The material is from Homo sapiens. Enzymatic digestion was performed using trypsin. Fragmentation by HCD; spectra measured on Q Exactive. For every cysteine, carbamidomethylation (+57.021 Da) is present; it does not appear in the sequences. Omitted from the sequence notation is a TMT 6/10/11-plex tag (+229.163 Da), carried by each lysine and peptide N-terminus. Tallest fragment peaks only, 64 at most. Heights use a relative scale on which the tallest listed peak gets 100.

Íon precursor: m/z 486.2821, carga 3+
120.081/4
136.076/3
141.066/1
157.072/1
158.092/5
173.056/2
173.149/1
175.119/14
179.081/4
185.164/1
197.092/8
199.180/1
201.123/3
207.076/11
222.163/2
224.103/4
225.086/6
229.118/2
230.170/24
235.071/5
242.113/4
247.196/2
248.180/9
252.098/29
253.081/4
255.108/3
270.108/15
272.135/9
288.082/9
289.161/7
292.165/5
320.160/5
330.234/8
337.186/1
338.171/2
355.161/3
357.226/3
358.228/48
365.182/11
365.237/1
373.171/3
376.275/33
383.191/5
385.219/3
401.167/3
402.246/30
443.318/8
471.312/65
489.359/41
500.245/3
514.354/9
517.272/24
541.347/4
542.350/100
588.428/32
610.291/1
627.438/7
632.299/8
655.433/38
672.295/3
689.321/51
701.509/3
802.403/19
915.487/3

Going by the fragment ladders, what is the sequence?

For precursor m/z 486.2821 and charge 3+: neutral mass 1455.824 Da.

The y-ion series, read from the C-terminus, with a start of 19.018 (water plus a proton):
y1 175.119: +156.101 = R
y2 289.161: +114.042 = N
y3 402.246: +113.085 = L/I
y4 517.272: +115.026 = D
y5 632.299: +115.027 = D
y6 689.321: +57.022 = G
y7 802.403: +113.082 = L/I
y8 915.487: +113.084 = L/I
What remains between the final y ion and the whole peptide (MH+)? 541.34 = unidentified residues

b ladder (N-terminus first), start = proton (1.007):
b1 358.228: +357.221 = Q with the terminal +229.16
b2 471.312: +113.084 = L/I
b3 542.350: +71.038 = A
b4 655.433: +113.083 = L/I

The match is QLAIIGDDINR (calculated mass 1455.825 Da). The mass differences alone cannot distinguish L from I.

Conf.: near certain, 99%
Explained peaks: 158.09 y1-NH3, 173.06 int(GD), 175.12 y1, 201.12 int(DI-CO), 229.12 int(DI), 230.17 cleaved tag, 272.14 y2-NH3, 288.08 int(GDD), 289.16 y2, 330.23 a1, 358.23 b1, 385.22 y3-NH3, 401.17 int(IGDD), 402.25 y3, 443.32 a2, 471.31 b2, 500.25 y4-NH3, 514.35 a3, 517.27 y4, 542.35 b3, 627.44 a4, 632.30 y5, 655.43 b4, 672.30 y6-NH3, 689.32 y6, 802.40 y7, 915.49 y8